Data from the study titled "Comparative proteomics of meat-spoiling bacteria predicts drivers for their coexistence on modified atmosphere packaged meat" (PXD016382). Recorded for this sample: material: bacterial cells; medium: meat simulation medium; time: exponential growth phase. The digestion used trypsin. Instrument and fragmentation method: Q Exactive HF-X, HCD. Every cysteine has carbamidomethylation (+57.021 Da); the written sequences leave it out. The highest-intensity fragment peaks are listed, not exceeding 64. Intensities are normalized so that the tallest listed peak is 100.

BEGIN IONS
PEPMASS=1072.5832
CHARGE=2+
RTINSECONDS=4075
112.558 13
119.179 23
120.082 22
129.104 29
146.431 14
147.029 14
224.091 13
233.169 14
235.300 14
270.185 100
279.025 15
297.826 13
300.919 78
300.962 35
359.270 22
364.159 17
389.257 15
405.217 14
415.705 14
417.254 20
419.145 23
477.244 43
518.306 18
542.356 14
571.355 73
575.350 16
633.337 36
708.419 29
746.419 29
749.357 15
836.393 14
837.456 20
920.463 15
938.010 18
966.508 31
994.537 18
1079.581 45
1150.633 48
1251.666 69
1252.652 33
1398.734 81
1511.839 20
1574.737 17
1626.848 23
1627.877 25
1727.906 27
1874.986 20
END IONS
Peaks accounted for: 270.185: b3 | 1398.734: y12 | 571.355: y5 | 1251.666: y11 | 1150.633: y10 | 1079.581: y9 | 633.337: b6 | 966.508: y8 | 708.419: y6 | 746.419: b7 | 129.104: a2 | 1727.906: y15 | 1626.848: y14 | 120.082: Imm-F | 359.270: y3 | 1511.839: y13 | 417.254: b4 | 837.456: y7 | 1874.986: y16 | 994.537: b9 | 518.306: b5 | 938.010: y16(2+) | 389.257: a4
First choice: GVIFTDIFTALEEHPDLVK
How sure: 99%
Alternatives: n/a
Modifications: none; Formula: C100H154N22O30; Precursor error: +14.8 ppm; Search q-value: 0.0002; Taxon: Carnobacterium divergens; Residues whose order the peaks leave open: G1-I3, P15-D16, L17-K19